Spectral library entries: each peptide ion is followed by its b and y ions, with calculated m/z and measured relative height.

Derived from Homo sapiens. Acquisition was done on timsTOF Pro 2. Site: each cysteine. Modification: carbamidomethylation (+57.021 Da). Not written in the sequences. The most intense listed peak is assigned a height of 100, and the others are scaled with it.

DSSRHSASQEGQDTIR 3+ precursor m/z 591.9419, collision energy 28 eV
-----
478.713 [100.0%] (b9^2)
504.278 [73.6%] (y4)
543.234 [82.4%] (b10^2)
632.336 [64.8%] (y5)
689.358 [46.1%] (y6)
741.327 [27.5%] (b7)
743.811 [53.9%] (b14^2)
818.400 [23.1%] (y7)
-----

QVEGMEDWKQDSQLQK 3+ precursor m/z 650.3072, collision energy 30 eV
-----
487.767 [92.6%] (y8^2)
580.807 [66.1%] (y9^2)
603.346 [14.9%] (y5)
638.320 [69.4%] (y10^2)
674.281 [71.1%] (b6)
702.841 [61.1%] (y11^2)
717.304 [71.9%] (b12^2)
718.373 [44.6%] (y6)
768.362 [77.7%] (y12^2)
789.308 [99.2%] (b7)
796.872 [56.2%] (y13^2)
846.432 [38.0%] (y7)
861.394 [100.0%] (y14^2)
910.928 [76.9%] (y15^2)
-----

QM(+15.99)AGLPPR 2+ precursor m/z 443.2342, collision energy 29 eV
-----
272.172 [13.4%] (y2)
369.224 [62.2%] (y3)
404.160 [19.8%] (b4)
482.309 [29.4%] (y4)
517.244 [27.5%] (b5)
539.330 [45.8%] (y5)
610.367 [100.0%] (y6)
614.297 [28.6%] (b6)
757.403 [13.4%] (y7)
-----

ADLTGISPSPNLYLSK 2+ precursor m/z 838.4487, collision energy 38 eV
-----
300.155 [21.8%] (b3)
347.229 [28.5%] (y3)
401.203 [20.9%] (b4)
458.225 [22.5%] (b5)
510.292 [13.3%] (y4)
571.309 [37.3%] (b6)
623.376 [16.0%] (y5)
658.341 [33.5%] (b7)
755.393 [4.7%] (b8)
834.472 [19.1%] (y7)
842.425 [10.8%] (b9)
921.504 [13.3%] (y8)
939.478 [3.4%] (b10)
1018.557 [93.0%] (y9)
1105.589 [100.0%] (y10)
1166.605 [22.2%] (b12)
1218.673 [11.2%] (y11)
1275.694 [23.6%] (y12)
1329.668 [5.8%] (b13)
1376.742 [13.3%] (y13)
1529.785 [4.9%] (b15)
-----

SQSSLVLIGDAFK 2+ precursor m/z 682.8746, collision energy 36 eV
-----
303.130 [87.3%] (b3)
365.218 [91.5%] (y3)
537.267 [93.6%] (y5)
602.314 [51.1%] (b6)
650.351 [100.0%] (y6)
763.435 [100.0%] (y7)
862.503 [59.6%] (y8)
975.587 [25.5%] (y9)
1062.619 [26.6%] (y10)
1149.651 [36.2%] (y11)
-----

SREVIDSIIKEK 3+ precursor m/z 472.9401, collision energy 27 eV
-----
359.229 [39.7%] (y6^2)
373.183 [37.0%] (b3)
404.250 [44.6%] (y3)
472.251 [100.0%] (b4)
473.284 [50.0%] (y8^2)
517.334 [47.3%] (y4)
571.332 [4.9%] (b10^2)
585.336 [29.9%] (b5)
587.340 [52.7%] (y10^2)
630.419 [26.1%] (y5)
635.854 [50.5%] (b11^2)
700.362 [42.4%] (b6)
717.451 [29.9%] (y6)
787.394 [31.5%] (b7)
832.477 [61.4%] (y7)
900.479 [22.8%] (b8)
945.562 [5.4%] (y8)
1013.563 [13.0%] (b9)
-----

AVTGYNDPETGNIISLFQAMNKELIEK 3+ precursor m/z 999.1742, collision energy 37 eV
-----
329.182 [65.9%] (b4)
492.245 [54.5%] (b5)
721.315 [100.0%] (b7)
947.411 [67.0%] (b9)
974.532 [45.5%] (y17^2)
1138.104 [75.0%] (y20^2)
1195.617 [62.5%] (y21^2)
1252.639 [30.7%] (y22^2)
1332.607 [63.6%] (b13)
1334.170 [29.5%] (y23^2)
1413.205 [10.2%] (y25^2)
-----

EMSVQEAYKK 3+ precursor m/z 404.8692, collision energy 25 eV
-----
261.090 [87.8%] (b2)
383.708 [100.0%] (y6^2)
438.271 [64.6%] (y3)
476.759 [74.4%] (y8^2)
509.308 [98.8%] (y4)
575.249 [64.6%] (b5)
638.351 [97.6%] (y5)
766.409 [74.4%] (y6)
952.510 [53.7%] (y8)
-----

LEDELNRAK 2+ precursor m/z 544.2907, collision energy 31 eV
-----
243.134 [68.9%] (b2)
358.161 [77.6%] (b3)
487.203 [68.9%] (b4)
488.294 [48.3%] (y4)
601.378 [74.1%] (y5)
730.421 [50.9%] (y6)
845.448 [100.0%] (y7)
870.432 [46.6%] (b7)
941.469 [11.2%] (b8)
974.490 [39.6%] (y8)
-----

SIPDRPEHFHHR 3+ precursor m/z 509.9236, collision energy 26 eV
-----
312.178 [12.1%] (y2)
449.237 [10.5%] (y3)
558.284 [9.7%] (y8^2)
596.305 [13.2%] (y4)
615.797 [13.9%] (y9^2)
664.324 [100.0%] (y10^2)
666.357 [9.8%] (b6)
677.326 [7.7%] (b11^2)
733.364 [8.1%] (y5)
862.407 [7.8%] (y6)
959.459 [7.8%] (y7)
-----

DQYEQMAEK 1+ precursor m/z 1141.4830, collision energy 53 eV
-----
407.156 [86.9%] (b3)
536.199 [59.2%] (b4)
606.292 [100.0%] (y5)
664.257 [35.5%] (b5)
735.334 [56.6%] (y6)
795.298 [89.5%] (b6)
866.335 [73.7%] (b7)
898.398 [39.5%] (y7)
995.378 [68.4%] (b8)
1026.456 [30.3%] (y8)
-----

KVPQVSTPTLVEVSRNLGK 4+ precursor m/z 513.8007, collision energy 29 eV
-----
227.145 [7.3%] (b4^2)
228.171 [4.2%] (b2)
294.185 [9.9%] (y5^2)
317.218 [5.3%] (y3)
320.195 [4.4%] (b6^2)
325.223 [6.1%] (b3)
337.701 [5.7%] (y6^2)
370.719 [7.3%] (b7^2)
387.235 [19.9%] (y7^2)
419.245 [3.9%] (b8^2)
431.261 [6.6%] (y4)
451.756 [17.9%] (y8^2)
453.282 [43.1%] (b4)
501.291 [2.2%] (y9^2)
552.350 [19.0%] (b5)
557.833 [28.3%] (y10^2)
587.362 [6.9%] (y5)
608.356 [44.8%] (y11^2)
639.382 [17.6%] (b6)
640.366 [4.8%] (b12^2)
656.883 [86.5%] (y12^2)
674.394 [1.9%] (y6)
689.901 [7.5%] (b13^2)
707.407 [11.2%] (y13^2)
733.417 [9.0%] (b14^2)
740.430 [21.0%] (b7)
750.923 [10.4%] (y14^2)
773.463 [48.3%] (y7)
800.457 [1.8%] (y15^2)
811.467 [6.9%] (b15^2)
837.483 [4.8%] (b8)
868.489 [2.0%] (b16^2)
902.505 [100.0%] (y8)
938.531 [4.7%] (b9)
953.541 [2.1%] (b18^2)
1001.574 [58.2%] (y9)
1051.615 [4.2%] (b10)
1114.658 [15.6%] (y10)
1150.683 [3.9%] (b11)
1215.706 [12.9%] (y11)
1279.726 [0.9%] (b12)
1312.758 [6.3%] (y12)
1465.826 [3.0%] (b14)
-----

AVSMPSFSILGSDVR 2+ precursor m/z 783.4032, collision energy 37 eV
-----
258.145 [77.5%] (b3)
274.187 [40.5%] (y2)
389.214 [65.2%] (y3)
476.246 [94.4%] (y4)
533.268 [69.7%] (y5)
573.270 [58.4%] (b6)
646.352 [65.2%] (y6)
720.339 [24.7%] (b7)
759.436 [62.9%] (y7)
807.371 [37.1%] (b8)
846.468 [100.0%] (y8)
993.536 [51.7%] (y9)
1080.568 [59.6%] (y10)
1177.592 [70.8%] (b12)
1177.621 [80.9%] (y11)
1395.694 [50.6%] (y13)
-----

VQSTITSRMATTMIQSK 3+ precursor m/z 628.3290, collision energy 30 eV
-----
502.763 [58.9%] (b9^2)
583.805 [78.9%] (y10^2)
606.328 [50.0%] (y5)
677.844 [93.3%] (y12^2)
707.376 [41.1%] (y6)
734.387 [87.8%] (y13^2)
784.910 [100.0%] (y14^2)
808.423 [65.6%] (y7)
828.426 [97.8%] (y15^2)
879.460 [66.7%] (y8)
892.456 [75.5%] (y16^2)
-----